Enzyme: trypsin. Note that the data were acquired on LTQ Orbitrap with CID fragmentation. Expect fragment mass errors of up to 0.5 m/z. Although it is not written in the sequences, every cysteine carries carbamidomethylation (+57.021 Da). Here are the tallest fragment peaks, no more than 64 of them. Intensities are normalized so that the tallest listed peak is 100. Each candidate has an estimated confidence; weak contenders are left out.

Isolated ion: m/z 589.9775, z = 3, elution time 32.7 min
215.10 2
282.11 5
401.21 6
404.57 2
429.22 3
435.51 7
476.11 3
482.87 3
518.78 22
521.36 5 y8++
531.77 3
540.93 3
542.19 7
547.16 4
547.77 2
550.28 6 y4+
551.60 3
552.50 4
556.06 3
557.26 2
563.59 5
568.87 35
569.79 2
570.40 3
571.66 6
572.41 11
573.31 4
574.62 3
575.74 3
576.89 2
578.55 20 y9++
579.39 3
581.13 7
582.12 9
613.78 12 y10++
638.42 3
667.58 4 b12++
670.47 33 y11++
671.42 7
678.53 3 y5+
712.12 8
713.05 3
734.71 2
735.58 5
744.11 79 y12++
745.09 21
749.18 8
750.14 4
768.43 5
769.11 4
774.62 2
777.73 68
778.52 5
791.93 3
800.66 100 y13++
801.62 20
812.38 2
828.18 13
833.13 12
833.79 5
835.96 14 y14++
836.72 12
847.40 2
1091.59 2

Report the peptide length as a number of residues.
Its length is 15 residues.

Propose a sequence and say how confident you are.
- PAIFLANM(ox)SEKDFIR: 99%

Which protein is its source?
Obg-like ATPase 1 (30M24.50, Q586U4), residues 224 to 238.

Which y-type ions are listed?
y4, y5, y8, y9, y10, y11, y12, y13 and y14.